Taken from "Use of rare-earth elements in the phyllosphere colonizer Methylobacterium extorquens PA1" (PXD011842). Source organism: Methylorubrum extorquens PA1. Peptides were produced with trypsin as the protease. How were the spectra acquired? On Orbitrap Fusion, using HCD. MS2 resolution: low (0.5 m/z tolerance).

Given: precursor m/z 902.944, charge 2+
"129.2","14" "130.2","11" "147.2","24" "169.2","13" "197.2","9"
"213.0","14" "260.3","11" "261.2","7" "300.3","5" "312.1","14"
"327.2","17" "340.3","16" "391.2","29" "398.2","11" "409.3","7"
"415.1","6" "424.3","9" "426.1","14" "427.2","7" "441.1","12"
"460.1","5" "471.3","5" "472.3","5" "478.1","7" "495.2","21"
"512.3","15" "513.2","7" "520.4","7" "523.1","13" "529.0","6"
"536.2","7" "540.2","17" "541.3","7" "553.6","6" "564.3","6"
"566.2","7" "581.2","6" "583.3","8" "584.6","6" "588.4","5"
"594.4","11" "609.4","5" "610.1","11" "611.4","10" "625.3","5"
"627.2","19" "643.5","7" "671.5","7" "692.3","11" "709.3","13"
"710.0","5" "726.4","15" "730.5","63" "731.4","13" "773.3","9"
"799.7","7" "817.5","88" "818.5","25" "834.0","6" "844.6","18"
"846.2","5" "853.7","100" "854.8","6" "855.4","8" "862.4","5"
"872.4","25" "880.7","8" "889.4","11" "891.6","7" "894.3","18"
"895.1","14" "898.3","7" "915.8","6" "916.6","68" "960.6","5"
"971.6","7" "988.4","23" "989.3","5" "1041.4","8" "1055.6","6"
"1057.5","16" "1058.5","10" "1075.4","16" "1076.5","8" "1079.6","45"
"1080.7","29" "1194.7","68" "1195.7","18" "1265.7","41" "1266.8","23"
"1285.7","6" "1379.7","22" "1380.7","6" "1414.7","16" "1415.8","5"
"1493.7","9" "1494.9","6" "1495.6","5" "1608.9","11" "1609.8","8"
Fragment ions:
147.2 → y1 +K
260.3 → y2 +L
391.2 → y3 +M
520.4 → y4 +E
730.5 → y6 +PL
817.5 → y7 +S
916.6 → y8 +V
1079.6 → y9 +Y
1194.7 → y10 +D
1265.7 → y11 +A
1379.7 → y12 +N
1493.7 → y13 +N
1608.9 → y14 +D
853.7 → y15++ +P
197.2 → b2 +VP
312.1 → b3 +D
540.2 → b5 +NN
611.4 → b6 +A
726.4 → b7 +D
889.4 → b8 +Y
988.4 → b9 +V
1075.4 → b10 +S
1285.7 → b12 +PL
1414.7 → b13 +E
129.2 → y1-H2O
844.6 → y15-H2O++
409.3 → b4-NH3
523.1 → b5-NH3
594.4 → b6-NH3
709.3 → b7-NH3
872.4 → b8-NH3
971.6 → b9-NH3
1057.5 → b10-H2O
169.2 → a2
398.2 → a4
512.3 → a5
583.3 → a6
541.3 → b5 M+1
731.4 → y6 M+1
818.5 → y7 M+1
989.3 → b9 M+1
1058.5 → b10-H2O M+1
1076.5 → b10 M+1
1080.7 → y9 M+1
1195.7 → y10 M+1
1266.8 → y11 M+1
1380.7 → y12 M+1
1415.8 → b13 M+1
1609.8 → y14 M+1
Assignment: VPDNNADYVSPLEMLK
How sure: 99%
Modified residues: none; Intensity explained: 71%; Bonds covered: 14 of 15; Residues whose order the peaks leave open: P11-L12